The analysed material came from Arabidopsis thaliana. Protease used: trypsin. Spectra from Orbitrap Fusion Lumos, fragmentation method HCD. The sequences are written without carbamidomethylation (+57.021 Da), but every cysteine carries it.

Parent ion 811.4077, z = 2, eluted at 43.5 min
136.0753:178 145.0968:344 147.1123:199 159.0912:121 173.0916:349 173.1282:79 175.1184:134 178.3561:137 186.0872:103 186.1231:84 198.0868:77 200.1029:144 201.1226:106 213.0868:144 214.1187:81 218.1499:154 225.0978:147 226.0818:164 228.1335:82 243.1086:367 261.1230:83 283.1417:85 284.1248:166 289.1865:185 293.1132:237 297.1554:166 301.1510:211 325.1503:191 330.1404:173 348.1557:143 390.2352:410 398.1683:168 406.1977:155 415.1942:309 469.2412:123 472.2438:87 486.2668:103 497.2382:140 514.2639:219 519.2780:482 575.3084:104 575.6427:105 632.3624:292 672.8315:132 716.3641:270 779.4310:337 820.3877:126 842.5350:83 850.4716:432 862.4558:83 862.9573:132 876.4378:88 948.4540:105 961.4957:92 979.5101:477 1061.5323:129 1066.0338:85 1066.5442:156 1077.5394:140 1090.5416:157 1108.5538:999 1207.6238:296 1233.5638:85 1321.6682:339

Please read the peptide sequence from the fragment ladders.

The neutral mass is 1620.801 Da for the 2+ precursor at m/z 811.4077.

With water plus a proton (19.018) as the starting point, the y ladder from the C-terminus reads:
y1 147.1123: +128.0945 = K
y2 218.1499: +71.0376 = A
y3 289.1865: +71.0366 = A
y4 390.2352: +101.0487 = T
y5 519.2780: +129.0428 = E
y6 632.3624: +113.0844 = L/I
y7 779.4310: +147.0686 = F
y8 850.4716: +71.0406 = A
y9 979.5101: +129.0385 = E
y10 1108.5538: +129.0437 = E
y11 1207.6238: +99.0700 = V
y12 1321.6682: +114.0444 = N
From: last y ion; to: whole peptide (MH+); difference: 300.14 = possibly H + Y, or N + W

b series, read from the N-terminus, beginning at a proton (1.007):
b2 173.0916: +172.0843 = possibly A + T
b3 301.1510: +128.0594 = Q
b4 415.1942: +114.0432 = N
b5 514.2639: +99.0697 = V

From these steps alone: <172.0843>QNVEEAFLETAAK. Each L may be isoleucine.

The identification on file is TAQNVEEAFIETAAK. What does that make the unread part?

TA accounts for the 172.0843 gap (calc. 172.085).
Total: 1620.800 Da calculated, 1620.801 Da from the precursor.

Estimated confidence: 0.99
Fragment ions: [(1108.5538, "y10+"), (519.2780, "y5+"), (979.5101, "y9+"), (850.4716, "y8+"), (390.2352, "y4+"), (243.1086, "int(QN)"), (173.0916, "b2+"), (145.0968, "a2+"), (1321.6682, "y12+"), (779.4310, "y7+"), (415.1942, "b4+"), (1207.6238, "y11+"), (632.3624, "y6+"), (716.3641, "y13-H2O++"), (514.2639, "b5+"), (301.1510, "b3+"), (147.1123, "y1+"), (289.1865, "y3+"), (398.1683, "b4-NH3+"), (284.1248, "b3-NH3+"), (1090.5416, "y10-H2O+"), (218.1499, "y2+"), (200.1029, "int(AQ)"), (348.1557, "int(EAF)"), (497.2382, "b5-NH3+"), (201.1226, "y2-NH3+"), (486.2668, "a5+"), (961.4957, "y9-H2O+"), (283.1417, "b3-H2O+"), (186.1231, "int(NV-CO)"), (214.1187, "int(NV)")]